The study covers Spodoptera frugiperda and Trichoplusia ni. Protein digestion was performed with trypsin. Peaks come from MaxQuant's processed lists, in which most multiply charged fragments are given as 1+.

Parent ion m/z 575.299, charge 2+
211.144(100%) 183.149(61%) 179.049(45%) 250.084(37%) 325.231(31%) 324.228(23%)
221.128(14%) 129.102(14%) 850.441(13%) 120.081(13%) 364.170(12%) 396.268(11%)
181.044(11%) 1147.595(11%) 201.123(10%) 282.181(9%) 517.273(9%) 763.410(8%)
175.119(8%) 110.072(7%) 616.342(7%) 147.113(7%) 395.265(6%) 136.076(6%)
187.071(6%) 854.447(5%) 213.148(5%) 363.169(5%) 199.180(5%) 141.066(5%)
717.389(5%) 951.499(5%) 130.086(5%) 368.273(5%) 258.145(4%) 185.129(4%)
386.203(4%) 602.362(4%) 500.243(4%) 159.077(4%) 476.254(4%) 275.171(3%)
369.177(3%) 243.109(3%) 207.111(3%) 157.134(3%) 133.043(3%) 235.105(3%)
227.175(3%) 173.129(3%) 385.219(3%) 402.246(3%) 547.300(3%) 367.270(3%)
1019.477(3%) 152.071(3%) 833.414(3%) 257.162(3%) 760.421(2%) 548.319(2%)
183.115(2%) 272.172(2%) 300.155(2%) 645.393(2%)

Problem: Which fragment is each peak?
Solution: y_1 147.113, y_2 275.171, y_4 517.273, y_5 616.342, y_6 763.410, y_7 850.441, b_2 187.071, b_3 300.155, y_1-H2O 129.102, y_1-NH3 130.086, y_2-H2O 257.162, y_2-NH3 258.145, y_3-H2O 385.219, y_3-NH3 386.203, y_4-NH3 500.243, y_7-NH3 833.414, b_4-H2O 369.177, a_2 159.077, imm(F) 120.081

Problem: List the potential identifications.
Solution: ADISFVNQQK
Match probability: 0.99

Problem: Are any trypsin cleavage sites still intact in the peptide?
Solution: None were missed.

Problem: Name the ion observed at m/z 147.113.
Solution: The signal at m/z 147.113 is annotated y_1: the last residue (K), charge 1+.

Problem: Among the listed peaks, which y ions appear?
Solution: y1, y2, y4, y5, y6 and y7.

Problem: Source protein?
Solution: SFRICE_012173 (SFRICE_012173, A0A2H1VE23, Spodoptera frugiperda), residues 933 to 942 (other genes whose proteins hold it: 2).